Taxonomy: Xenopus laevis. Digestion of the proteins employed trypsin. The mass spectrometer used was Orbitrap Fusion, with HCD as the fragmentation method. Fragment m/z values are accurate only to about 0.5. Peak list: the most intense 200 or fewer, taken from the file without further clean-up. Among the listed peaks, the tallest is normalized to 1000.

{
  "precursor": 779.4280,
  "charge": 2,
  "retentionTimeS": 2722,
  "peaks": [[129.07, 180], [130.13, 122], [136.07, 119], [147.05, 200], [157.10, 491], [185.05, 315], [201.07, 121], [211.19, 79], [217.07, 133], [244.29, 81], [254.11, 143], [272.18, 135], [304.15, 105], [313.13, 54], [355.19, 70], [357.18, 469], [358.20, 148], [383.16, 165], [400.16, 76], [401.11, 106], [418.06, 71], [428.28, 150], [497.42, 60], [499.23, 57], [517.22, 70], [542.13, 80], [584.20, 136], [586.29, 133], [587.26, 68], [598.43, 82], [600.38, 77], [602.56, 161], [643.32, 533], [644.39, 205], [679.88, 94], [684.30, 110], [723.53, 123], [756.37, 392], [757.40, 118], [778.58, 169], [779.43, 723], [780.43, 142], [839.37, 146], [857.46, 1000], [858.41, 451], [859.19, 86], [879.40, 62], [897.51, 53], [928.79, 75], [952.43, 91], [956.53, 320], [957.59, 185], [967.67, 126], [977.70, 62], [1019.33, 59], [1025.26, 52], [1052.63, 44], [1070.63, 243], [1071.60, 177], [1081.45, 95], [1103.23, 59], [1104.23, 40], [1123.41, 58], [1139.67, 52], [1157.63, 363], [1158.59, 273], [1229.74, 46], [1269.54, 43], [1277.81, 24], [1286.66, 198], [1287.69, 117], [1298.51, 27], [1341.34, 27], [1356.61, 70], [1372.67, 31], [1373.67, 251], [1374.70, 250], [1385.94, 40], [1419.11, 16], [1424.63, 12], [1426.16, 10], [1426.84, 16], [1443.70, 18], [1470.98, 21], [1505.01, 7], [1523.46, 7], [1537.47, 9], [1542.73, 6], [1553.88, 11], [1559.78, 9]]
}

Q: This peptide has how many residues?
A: 16 residues long.

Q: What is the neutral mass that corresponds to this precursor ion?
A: Neutral mass: 1556.841 Da; formula: (m/z − 1.00728) × 2.

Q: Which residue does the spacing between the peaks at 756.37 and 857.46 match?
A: A gap of 101.09 fits threonine (T), residue mass 101.05.

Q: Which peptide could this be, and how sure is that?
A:
1. ALSESNVTLGGTAPIK [0.99]

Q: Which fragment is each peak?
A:
| m/z | ion |
|---|---|
| 857.46 | y9 |
| 643.32 | y7 |
| 157.10 | a2 |
| 357.18 | y3 |
| 858.41 | y9 13C |
| 756.37 | y8 |
| 1157.63 | y12 |
| 956.53 | y10 |
| 185.05 | b2 |
| 1158.59 | y12 13C |
| 1373.67 | y14 |
| 1374.70 | y14 13C |
| 1070.63 | y11 |
| 644.39 | y7 13C |
| 147.05 | y1 |
| 1286.66 | y13 |
| 957.59 | y10 13C |
| 129.07 | y1-H2O |
| 1071.60 | y11 13C |
| 383.16 | b4-H2O |
| 428.28 | y4 |
| 358.20 | y3 13C |
| 839.37 | y9-H2O |
| 254.11 | b3-H2O |
| 584.20 | b6-H2O |
| 272.18 | b3 |
| 586.29 | y6 |
| 757.40 | y8 13C |
| 1287.69 | y13 13C |
| 684.30 | b7-NH3 |
| 401.11 | b4 |
| 1356.61 | y14-NH3 |
| 587.26 | y6 13C |
| 897.51 | b9-H2O |
| 1139.67 | y12-H2O |
| 1052.63 | y11-H2O |
| 1269.54 | y13-NH3 |
| 1298.51 | b14 |

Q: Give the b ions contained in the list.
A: b2, b3, b4 and b14.

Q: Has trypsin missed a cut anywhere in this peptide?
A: No missed sites.

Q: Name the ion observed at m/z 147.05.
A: The peak at m/z 147.05 belongs to y1, i.e. the last residue (K), charge 1+.